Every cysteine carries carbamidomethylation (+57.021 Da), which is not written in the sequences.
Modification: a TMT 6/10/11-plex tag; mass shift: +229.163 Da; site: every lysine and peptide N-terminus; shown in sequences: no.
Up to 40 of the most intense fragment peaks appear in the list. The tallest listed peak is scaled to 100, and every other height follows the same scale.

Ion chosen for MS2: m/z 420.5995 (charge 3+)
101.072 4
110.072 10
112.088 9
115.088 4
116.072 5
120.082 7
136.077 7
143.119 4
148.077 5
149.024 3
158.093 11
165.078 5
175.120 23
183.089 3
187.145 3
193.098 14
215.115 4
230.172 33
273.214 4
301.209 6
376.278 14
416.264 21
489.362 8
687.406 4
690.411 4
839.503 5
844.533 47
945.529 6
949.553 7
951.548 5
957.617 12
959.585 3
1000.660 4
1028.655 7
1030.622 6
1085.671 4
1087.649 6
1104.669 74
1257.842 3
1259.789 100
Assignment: AKADLAGR
How sure: secure, 98%
Modified residues: only the fixed ones; Precursor error: +0.3 ppm; Explained intensity: 57%; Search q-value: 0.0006; Organism: Cupriavidus necator; Precursor neutral mass: 1258.777 Da; Residues the ladder does not order: K2-D4
Annotation:
* 175.120 = y1
* 416.264 = y4
* 959.585 = y7
* 301.209 = b1
* 844.533 = b4
* 957.617 = b5
* 1028.655 = b6
* 1085.671 = b7
* 158.093 = y1-NH3
* 215.115 = y2-NH3
* 273.214 = a1
* 1000.660 = a6
* 1259.789 = prec
* 112.088 = imm. R-NH3
* 230.172 = cleaved tag

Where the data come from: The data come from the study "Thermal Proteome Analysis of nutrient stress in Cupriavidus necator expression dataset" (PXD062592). Organism: Cupriavidus necator H16. Cells lysed in urea or heated over a 30–100 °C gradient then lysed; tryptic digestion, TMT-10plex labelling for thermal profiling; nano-LC C18, 300 min gradient; Q Exactive positive mode, top-12 DDA HCD; MaxQuant search. Experimental condition: strain: H16; material: cells. Peptides were produced with trypsin as the protease. Acquisition was done on Q Exactive. The software merged each recognised isotope cluster into one peak at charge 1.